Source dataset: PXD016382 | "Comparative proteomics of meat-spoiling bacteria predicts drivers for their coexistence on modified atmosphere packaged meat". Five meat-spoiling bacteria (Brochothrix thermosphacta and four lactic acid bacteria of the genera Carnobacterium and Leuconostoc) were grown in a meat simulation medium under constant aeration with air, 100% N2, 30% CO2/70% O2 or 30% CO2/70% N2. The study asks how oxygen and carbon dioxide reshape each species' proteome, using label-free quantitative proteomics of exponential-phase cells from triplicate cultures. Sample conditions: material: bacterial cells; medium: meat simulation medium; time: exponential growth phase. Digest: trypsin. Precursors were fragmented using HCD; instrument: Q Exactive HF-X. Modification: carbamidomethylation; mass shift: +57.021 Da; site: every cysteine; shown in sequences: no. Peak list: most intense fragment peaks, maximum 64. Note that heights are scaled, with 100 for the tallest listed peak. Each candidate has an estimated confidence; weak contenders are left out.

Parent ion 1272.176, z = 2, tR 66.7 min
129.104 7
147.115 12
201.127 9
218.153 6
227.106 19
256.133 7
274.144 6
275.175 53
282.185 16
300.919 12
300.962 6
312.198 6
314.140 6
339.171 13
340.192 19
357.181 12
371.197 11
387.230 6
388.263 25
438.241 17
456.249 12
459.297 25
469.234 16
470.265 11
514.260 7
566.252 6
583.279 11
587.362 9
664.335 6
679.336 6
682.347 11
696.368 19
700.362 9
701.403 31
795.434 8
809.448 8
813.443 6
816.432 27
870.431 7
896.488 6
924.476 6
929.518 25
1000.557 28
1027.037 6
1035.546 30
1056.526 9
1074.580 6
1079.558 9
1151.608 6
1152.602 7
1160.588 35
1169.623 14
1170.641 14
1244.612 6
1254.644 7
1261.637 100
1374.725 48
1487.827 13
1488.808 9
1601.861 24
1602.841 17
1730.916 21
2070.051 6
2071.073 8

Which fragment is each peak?
147.115 is y1+ | 218.153 is y2+ | 275.175 is y3+ | 388.263 is y4+ | 459.297 is y5+ | 587.362 is y6+ | 701.403 is y7+ | 816.432 is y8+ | 929.518 is y9+ | 1000.557 is y10+ | 1160.588 is y11+ | 1261.637 is y12+ | 1374.725 is y13+ | 1601.861 is y15+ | 1730.916 is y16+ | 1035.546 is y19++ | 201.127 is b2+ | 387.230 is b4+ | 700.362 is b7+ | 813.443 is b8+ | 1056.526 is b10+ | 1169.623 is b11+ | 129.104 is y1-H2O+ | 1244.612 is y12-NH3+ | 1027.037 is y19-NH3++ | 282.185 is b3-H2O+ | 456.249 is b5-H2O+ | 682.347 is b7-H2O+ | 795.434 is b8-H2O+ | 924.476 is b9-H2O+ | 1151.608 is b11-H2O+ | 1152.602 is b11-NH3+ | 227.106 is int PE | 256.133 is int SVS-H2O | 274.144 is int SVS | 314.140 is int SPE | 339.171 is int IEN-H2O | 340.192 is int PEI | 357.181 is int IEN | 371.197 is int VSSP | 469.234 is int PEIE | 470.265 is int IENL | 583.279 is int PEIEN | 696.368 is int PEIENL

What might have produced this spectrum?
LSVSSPEIENLITCALDNQALGAK (prob. 0.99)